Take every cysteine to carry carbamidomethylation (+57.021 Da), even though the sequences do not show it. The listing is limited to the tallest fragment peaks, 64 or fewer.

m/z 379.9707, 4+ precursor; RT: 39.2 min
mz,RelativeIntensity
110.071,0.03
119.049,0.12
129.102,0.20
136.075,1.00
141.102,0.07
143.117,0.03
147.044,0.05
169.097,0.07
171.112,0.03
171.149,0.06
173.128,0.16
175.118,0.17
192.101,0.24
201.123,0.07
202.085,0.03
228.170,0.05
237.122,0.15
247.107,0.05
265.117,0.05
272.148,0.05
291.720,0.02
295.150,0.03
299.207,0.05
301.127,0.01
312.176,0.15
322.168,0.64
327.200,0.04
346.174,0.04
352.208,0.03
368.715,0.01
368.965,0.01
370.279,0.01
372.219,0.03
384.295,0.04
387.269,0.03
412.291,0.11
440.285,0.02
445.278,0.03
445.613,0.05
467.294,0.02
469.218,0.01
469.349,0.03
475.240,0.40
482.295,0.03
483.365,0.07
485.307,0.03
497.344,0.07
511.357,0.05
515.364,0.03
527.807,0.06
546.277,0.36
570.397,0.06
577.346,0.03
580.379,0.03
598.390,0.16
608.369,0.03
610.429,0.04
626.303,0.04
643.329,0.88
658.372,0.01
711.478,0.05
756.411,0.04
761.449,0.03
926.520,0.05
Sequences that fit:
1. (+43.01)-YKKKGLIPAYHR, probability 90%
Elemental formula: C71H113N21O16; Theoretical neutral mass: 1515.8674 Da; Explained intensity: 64%; Cleavages seen: 8 of 11; Protein: Nicotinamide/nicotinic acid mononucleotide adenylyltransferase 1 (NMNAT1, Q9HAN9); Measured neutral mass: 1515.854 Da; Order taken from the database: Y1-K3, G5-L6
Peaks accounted for: 110.071 = imm H | 136.075 = imm Y | 141.102 = internal PA-CO | 143.117 = internal GL-CO | 169.097 = internal PA | 171.112 = internal GL | 175.118 = y1 | 295.150 = y2-NH3 | 299.207 = internal KGL | 301.127 = internal YH | 312.176 = y2 | 322.168 = y5²⁺ | 352.208 = y9³⁺ | 412.291 = internal KGLI | 469.218 = internal PAYH | 475.240 = y3 | 527.807 = y9²⁺ | 546.277 = y4 | 626.303 = y5-NH3 | 643.329 = y5 | 756.411 = y6 | 926.520 = y8

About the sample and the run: Sample: Homo sapiens. Precursors were fragmented using HCD.